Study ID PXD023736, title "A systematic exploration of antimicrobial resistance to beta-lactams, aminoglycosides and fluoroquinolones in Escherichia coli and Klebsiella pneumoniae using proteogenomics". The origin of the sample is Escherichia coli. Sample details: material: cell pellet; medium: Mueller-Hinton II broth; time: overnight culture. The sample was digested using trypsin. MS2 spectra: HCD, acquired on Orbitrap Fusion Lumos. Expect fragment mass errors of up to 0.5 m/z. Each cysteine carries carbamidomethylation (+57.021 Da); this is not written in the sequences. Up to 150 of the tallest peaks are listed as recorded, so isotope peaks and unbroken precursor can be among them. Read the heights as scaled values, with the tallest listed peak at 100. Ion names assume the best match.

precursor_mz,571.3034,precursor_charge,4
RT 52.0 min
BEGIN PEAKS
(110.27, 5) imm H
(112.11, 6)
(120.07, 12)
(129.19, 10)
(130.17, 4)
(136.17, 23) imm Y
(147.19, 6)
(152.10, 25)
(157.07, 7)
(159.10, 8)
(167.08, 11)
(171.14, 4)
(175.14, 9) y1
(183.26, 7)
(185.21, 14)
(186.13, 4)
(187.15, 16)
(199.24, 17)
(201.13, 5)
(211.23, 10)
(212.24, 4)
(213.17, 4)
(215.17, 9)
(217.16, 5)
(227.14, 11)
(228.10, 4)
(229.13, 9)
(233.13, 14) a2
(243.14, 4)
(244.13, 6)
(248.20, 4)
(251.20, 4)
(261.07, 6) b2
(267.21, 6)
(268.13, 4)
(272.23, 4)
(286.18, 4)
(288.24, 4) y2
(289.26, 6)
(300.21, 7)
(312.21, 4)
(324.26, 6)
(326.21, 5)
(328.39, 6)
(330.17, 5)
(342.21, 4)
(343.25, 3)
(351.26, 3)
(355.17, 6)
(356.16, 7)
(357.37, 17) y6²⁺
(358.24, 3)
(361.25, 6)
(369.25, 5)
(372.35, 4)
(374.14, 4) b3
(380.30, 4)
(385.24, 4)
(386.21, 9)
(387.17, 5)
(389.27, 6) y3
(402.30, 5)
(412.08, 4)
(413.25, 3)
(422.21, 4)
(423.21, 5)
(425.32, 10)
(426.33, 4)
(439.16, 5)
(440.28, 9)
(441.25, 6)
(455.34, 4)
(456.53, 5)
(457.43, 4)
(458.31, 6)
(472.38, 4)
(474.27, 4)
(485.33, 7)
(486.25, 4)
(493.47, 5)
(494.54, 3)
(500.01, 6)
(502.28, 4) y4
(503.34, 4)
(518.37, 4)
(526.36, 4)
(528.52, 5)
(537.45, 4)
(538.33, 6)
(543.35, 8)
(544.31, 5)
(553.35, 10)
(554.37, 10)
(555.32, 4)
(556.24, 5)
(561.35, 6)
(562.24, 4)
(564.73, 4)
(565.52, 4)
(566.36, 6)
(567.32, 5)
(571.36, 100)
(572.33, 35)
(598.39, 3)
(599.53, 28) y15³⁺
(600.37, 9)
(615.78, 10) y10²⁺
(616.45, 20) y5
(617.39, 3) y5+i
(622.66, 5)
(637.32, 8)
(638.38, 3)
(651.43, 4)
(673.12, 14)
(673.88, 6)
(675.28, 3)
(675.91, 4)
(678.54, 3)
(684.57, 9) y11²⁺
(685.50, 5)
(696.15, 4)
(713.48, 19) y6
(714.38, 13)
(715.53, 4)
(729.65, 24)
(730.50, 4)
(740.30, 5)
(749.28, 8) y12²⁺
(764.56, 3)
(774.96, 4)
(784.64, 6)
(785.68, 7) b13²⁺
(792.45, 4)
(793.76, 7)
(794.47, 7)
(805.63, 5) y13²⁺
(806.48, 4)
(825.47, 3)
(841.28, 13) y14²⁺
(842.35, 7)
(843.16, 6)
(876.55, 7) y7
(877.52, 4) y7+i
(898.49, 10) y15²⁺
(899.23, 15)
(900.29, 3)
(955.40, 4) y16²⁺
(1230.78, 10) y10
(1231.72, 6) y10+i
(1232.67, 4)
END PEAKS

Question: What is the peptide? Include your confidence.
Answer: EMLLDAIEHPEKYPNLTIR
Estimated probability: 0.99
Runners-up: none

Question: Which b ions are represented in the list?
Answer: b2, b3 and b13.

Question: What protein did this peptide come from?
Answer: PFL-like enzyme TdcE (tdcE, P42632), residues 718 to 736.

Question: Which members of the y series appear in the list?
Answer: y1, y2, y3, y4, y5, y6, y7, y10, y11, y12, y13, y14, y15 and y16.